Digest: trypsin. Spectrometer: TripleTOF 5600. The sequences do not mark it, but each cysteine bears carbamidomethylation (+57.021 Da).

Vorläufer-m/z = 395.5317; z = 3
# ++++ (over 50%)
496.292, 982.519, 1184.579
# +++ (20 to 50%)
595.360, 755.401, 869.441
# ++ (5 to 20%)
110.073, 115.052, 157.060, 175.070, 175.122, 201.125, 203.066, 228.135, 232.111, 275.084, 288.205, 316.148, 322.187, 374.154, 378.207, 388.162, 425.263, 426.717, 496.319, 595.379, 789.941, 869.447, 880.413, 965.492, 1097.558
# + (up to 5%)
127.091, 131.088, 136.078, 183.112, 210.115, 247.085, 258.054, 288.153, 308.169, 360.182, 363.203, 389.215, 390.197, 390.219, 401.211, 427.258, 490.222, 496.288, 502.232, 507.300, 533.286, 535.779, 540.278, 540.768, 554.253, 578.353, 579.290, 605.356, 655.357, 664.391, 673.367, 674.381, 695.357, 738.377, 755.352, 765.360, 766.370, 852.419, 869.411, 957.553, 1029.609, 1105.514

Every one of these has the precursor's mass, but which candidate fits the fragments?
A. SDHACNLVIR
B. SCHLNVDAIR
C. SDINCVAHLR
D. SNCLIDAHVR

Option: C; peptide: SDINCVAHLR. Matched fragment ions of the b and y series: 5 for A, 3 for B, 12 for C and 2 for D.

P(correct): 99%
Fragment assignments: H immonium = 110.073, a2 = 175.070, y1 = 175.122, b2 = 203.066, int. IN = 228.135, int. NC-CO = 247.085, int. NC = 275.084, a3 = 288.153, y2 = 288.205, b3 = 316.148, int. AHL = 322.187, y6 2+ = 378.207, int. INC = 388.162, y3 = 425.263, y7-NH3 2+ = 426.717, y4 = 496.292, y9-H2O 2+ = 540.278, y9-NH3 2+ = 540.768, y5 = 595.360, y6-NH3 = 738.377, y6 = 755.401, y7-NH3 = 852.419, y7 = 869.441, y8-NH3 = 965.492, y8 = 982.519, y9 = 1097.558, parent = 1184.579